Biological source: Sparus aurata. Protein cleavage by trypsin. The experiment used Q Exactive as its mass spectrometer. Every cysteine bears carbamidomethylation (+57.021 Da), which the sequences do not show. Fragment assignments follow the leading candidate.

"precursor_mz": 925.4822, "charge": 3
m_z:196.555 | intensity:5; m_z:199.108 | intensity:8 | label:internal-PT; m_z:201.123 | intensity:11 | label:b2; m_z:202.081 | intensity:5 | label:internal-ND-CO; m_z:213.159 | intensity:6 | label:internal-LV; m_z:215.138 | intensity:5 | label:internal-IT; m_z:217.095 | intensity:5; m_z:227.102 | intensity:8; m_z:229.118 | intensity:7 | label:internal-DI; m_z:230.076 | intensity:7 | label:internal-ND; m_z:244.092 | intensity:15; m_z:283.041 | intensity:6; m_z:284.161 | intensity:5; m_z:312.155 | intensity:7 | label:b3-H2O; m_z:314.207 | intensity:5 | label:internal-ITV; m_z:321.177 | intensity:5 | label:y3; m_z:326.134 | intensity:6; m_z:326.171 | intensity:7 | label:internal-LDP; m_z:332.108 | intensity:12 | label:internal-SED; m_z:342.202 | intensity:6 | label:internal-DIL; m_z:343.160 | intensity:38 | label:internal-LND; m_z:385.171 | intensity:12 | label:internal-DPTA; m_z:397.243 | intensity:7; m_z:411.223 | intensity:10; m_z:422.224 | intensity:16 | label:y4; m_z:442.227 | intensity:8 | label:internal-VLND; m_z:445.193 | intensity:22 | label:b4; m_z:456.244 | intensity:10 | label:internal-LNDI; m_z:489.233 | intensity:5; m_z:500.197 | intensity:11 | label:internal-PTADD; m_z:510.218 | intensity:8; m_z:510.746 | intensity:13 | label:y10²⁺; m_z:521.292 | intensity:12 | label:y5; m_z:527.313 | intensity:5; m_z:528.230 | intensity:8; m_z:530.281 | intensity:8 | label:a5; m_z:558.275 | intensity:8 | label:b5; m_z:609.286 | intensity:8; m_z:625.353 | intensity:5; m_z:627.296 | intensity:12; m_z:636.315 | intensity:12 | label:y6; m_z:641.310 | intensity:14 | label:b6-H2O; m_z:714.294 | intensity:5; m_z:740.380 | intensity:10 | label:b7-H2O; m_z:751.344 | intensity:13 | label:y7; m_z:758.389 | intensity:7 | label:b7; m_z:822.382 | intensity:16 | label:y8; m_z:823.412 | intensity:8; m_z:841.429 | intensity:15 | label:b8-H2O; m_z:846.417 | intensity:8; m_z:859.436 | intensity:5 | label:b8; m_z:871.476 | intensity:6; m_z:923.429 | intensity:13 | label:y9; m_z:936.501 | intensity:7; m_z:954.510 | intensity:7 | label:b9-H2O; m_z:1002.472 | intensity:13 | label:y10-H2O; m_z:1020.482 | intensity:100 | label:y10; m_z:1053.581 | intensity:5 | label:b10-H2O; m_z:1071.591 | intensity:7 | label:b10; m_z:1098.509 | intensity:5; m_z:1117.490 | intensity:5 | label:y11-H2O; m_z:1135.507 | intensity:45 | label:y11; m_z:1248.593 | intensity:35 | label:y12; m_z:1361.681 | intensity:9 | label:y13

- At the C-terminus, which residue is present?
  Lysine [K].

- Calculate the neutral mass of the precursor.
  2773.425 Da, which is the difference m/z − 1.00728 multiplied by 3.

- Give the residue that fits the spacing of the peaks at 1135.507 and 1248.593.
  gap=113.086; residue=leucine or isoleucine (L/I); residue mass=113.084

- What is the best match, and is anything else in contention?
  ISEDITVTLVLNDILDPTADDVTSSK (99%)